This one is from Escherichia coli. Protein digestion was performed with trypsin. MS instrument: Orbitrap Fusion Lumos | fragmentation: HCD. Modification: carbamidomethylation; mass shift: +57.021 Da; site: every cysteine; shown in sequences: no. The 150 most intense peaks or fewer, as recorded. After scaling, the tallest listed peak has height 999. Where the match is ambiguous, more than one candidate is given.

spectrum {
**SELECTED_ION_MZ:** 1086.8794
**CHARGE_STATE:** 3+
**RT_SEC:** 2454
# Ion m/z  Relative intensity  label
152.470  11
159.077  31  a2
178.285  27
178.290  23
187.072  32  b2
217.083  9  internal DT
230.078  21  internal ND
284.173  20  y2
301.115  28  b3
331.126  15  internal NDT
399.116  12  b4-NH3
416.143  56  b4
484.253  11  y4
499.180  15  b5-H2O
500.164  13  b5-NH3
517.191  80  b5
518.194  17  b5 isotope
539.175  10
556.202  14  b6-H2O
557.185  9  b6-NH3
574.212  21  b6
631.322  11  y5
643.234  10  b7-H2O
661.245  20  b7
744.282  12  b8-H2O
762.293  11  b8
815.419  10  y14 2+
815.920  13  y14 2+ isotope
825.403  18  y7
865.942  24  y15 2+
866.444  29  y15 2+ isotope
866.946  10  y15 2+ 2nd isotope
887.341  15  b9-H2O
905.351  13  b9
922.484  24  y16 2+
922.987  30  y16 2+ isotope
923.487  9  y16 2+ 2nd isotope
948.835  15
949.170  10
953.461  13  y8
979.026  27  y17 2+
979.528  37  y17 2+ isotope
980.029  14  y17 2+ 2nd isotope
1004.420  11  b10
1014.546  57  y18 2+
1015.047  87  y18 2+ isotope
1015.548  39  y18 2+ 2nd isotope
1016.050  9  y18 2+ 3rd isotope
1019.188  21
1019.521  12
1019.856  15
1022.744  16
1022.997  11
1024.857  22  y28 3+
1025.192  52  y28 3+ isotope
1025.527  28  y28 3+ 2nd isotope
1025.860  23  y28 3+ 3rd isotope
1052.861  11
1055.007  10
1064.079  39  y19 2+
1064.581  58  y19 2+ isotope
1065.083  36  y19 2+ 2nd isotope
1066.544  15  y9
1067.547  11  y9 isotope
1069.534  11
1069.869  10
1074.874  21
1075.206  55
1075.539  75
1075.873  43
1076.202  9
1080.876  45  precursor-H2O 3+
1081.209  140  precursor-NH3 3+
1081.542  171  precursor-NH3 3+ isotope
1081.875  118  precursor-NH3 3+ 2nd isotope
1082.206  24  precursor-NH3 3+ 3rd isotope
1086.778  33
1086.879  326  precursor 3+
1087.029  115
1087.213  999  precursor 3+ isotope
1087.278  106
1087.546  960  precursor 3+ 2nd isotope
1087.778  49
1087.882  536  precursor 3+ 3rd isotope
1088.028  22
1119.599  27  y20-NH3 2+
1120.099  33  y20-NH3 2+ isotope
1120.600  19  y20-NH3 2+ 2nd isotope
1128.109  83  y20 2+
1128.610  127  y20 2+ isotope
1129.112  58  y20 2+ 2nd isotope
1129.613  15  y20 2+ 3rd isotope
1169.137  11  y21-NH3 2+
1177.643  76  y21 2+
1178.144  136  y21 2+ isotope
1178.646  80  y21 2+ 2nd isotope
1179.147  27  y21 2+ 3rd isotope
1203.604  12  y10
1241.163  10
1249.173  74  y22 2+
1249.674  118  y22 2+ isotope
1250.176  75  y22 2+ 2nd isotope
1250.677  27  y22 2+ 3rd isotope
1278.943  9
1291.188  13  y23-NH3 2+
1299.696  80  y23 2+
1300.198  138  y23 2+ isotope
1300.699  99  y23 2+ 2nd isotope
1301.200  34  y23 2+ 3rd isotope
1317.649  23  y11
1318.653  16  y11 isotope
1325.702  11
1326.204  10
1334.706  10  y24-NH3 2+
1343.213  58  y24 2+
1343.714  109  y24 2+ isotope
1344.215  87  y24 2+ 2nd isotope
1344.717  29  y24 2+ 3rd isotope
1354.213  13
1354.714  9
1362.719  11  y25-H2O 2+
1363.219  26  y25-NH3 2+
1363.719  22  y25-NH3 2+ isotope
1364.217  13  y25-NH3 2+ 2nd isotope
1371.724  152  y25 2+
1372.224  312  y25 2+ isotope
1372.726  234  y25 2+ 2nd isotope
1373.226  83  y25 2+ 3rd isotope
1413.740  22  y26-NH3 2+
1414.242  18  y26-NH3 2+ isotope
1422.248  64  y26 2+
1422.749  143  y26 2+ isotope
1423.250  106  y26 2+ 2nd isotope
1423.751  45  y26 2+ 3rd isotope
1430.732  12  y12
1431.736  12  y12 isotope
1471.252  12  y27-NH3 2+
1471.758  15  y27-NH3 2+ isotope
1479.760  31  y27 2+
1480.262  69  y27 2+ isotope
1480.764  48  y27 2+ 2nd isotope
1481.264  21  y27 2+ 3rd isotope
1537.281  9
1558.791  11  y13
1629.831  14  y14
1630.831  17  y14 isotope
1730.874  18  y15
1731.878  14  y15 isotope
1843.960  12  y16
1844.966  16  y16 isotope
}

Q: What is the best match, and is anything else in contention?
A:
1. DANDTGSTE(+14.02)VQVALLTAQINHLQGHFAEHK	fairly confident